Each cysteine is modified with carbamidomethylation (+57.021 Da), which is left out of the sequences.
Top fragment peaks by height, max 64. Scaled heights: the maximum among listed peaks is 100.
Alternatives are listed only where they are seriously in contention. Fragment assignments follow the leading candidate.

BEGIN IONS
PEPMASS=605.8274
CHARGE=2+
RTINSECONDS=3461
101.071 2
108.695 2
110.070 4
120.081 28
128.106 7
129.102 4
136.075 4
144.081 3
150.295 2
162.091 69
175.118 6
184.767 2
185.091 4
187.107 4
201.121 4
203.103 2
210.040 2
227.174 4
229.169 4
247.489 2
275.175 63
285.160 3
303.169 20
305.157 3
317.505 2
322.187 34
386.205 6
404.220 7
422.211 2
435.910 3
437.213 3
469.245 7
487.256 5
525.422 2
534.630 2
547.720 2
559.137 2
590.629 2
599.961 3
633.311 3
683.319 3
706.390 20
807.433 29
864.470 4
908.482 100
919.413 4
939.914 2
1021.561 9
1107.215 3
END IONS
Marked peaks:
175.12,y1 +R
322.19,y2 +F
437.21,y3 +D
706.39,y6 +VGI
807.43,y7 +T
908.48,y8 +T
1021.56,y9 +I
303.17,b2 +[Acetyl]-FI
404.22,b3 +T
305.16,y2-NH3
285.16,b2-H2O
386.21,b3-H2O
487.26,b4-H2O
162.09,a1
275.18,a2
185.09,internal TT-H2O
201.12,internal TV
203.10,internal TT
120.08,imm(F)
Peptide call: [Acetyl]-FITTVGIDFR
P(correct): 99%
Modifications: acetylation on the N-terminus | Theoretical neutral mass: 1209.6394 Da | Mass error: +0.7 ppm | Intensity explained: 82% | Bonds covered: 7 of 9 | Order not fixed by the main ion series: V5-I7

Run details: The sample is from Homo sapiens. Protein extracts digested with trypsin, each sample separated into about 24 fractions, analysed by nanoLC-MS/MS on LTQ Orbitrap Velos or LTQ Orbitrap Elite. Digestion was done with trypsin. Fragmentation type: HCD.